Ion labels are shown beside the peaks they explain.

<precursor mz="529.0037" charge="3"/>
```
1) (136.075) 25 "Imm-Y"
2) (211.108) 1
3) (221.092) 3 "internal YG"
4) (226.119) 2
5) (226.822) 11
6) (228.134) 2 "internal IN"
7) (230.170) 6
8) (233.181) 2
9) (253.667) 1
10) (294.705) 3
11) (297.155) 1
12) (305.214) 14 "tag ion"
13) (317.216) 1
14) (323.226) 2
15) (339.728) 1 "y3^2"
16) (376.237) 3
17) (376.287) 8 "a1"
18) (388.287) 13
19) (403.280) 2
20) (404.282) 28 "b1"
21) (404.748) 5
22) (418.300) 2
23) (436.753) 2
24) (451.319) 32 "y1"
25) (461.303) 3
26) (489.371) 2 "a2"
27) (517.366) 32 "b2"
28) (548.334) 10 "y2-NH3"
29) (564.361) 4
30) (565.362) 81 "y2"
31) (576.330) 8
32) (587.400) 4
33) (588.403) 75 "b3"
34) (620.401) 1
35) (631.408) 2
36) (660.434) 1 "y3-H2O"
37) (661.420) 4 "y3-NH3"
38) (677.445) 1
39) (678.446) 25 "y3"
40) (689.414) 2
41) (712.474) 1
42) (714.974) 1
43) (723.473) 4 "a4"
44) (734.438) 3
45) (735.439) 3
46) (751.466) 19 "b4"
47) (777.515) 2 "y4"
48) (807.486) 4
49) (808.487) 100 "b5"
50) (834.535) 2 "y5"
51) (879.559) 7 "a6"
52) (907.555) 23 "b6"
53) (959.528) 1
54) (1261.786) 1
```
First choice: [+304.2071]-VLAYGVINK[+304.2071] (very strong, 99%)
Mods: a TMTpro tag on the N-terminus and a TMTpro tag on K9; Calculated mass: 1583.9896 Da; Backbone bonds with an ion: 8 of 8; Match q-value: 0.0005; Taxon: Bdellovibrio bacteriovorus; Neutral mass: 1583.989 Da; Order not fixed by the main ion series: none

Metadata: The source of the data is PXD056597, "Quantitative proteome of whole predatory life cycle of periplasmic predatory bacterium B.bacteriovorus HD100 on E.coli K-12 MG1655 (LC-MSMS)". Derived from Bdellovibrio bacteriovorus HD100. Sample conditions: strain: HD100 and K-12 MG1655; material: cell pellet; genotype: wild type; medium: Ca/HEPES buffer. Cleaved with trypsin. Instrument for these spectra: Orbitrap Fusion Lumos.